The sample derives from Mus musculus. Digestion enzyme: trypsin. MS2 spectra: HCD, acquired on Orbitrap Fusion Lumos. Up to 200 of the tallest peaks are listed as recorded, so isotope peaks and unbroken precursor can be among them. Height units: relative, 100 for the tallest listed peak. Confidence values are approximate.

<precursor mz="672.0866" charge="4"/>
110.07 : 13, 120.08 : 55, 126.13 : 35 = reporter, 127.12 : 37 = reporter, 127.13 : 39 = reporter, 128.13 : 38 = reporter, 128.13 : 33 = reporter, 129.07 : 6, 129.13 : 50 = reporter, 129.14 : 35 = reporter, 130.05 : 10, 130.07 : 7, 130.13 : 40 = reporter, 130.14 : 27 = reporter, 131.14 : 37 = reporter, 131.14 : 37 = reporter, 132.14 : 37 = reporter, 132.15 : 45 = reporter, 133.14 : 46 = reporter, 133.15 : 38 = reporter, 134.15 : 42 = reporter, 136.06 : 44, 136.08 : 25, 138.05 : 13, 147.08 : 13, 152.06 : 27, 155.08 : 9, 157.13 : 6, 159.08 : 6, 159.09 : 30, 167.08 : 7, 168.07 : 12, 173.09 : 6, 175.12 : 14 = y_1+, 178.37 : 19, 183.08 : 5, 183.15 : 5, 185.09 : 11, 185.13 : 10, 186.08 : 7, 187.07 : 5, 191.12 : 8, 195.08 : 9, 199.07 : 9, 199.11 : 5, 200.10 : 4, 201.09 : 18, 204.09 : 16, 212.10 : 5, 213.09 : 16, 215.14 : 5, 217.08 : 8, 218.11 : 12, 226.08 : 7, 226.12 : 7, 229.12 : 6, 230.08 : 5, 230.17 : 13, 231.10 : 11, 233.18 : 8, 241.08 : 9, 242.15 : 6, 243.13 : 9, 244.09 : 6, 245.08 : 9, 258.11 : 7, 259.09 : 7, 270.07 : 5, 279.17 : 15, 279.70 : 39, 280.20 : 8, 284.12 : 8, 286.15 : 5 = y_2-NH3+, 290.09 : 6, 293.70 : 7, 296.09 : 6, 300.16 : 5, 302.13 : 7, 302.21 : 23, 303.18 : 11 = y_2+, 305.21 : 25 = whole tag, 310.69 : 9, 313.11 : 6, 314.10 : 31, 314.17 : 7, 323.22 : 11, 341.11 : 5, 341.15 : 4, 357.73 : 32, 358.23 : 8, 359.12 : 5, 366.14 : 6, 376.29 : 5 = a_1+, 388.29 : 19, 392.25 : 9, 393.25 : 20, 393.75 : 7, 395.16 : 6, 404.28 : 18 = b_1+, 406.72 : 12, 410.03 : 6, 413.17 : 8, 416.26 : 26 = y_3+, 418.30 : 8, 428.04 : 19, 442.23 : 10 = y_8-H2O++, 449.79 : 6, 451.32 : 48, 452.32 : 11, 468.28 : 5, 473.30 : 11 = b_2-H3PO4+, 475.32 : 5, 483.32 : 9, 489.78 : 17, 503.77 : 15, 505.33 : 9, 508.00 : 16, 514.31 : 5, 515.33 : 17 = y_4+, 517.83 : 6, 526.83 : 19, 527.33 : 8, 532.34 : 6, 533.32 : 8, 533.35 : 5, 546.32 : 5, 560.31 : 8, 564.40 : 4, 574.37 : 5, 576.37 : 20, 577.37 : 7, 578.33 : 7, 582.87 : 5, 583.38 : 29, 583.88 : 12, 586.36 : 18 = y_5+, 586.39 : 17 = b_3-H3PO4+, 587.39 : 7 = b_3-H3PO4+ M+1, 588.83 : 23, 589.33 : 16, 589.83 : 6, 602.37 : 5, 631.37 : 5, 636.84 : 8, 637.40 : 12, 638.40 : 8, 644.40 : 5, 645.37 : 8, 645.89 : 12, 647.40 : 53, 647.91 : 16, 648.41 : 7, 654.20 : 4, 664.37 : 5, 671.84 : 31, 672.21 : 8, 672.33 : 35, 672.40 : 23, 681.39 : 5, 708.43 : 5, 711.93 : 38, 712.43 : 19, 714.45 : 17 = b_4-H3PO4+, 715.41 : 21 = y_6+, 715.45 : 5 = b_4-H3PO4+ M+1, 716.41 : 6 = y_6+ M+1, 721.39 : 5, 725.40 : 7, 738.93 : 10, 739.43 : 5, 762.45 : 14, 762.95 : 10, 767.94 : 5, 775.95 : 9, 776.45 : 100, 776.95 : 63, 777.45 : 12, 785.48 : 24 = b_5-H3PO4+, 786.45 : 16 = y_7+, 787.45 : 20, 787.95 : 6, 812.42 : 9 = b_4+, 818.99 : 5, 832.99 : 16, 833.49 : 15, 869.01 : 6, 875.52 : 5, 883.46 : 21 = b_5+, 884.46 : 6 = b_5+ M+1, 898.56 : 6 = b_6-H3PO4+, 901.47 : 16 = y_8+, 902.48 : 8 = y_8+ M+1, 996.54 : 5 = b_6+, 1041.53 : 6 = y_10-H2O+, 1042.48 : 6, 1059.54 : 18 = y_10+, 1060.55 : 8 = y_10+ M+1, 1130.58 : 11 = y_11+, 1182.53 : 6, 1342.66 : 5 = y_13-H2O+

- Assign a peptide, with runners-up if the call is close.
  (+304.21)-VS(+79.97)LQALEAETEAGTDAEAVIQR (high, 99%)

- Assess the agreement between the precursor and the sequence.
  Expected m/z 672.0880; deviation -2.1 ppm.

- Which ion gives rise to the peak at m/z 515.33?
  The ion observed at m/z 515.33 is y_4+. It represents the last 4 residues (VIQR), charge 1+.

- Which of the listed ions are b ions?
  b1, b4, b5 and b6.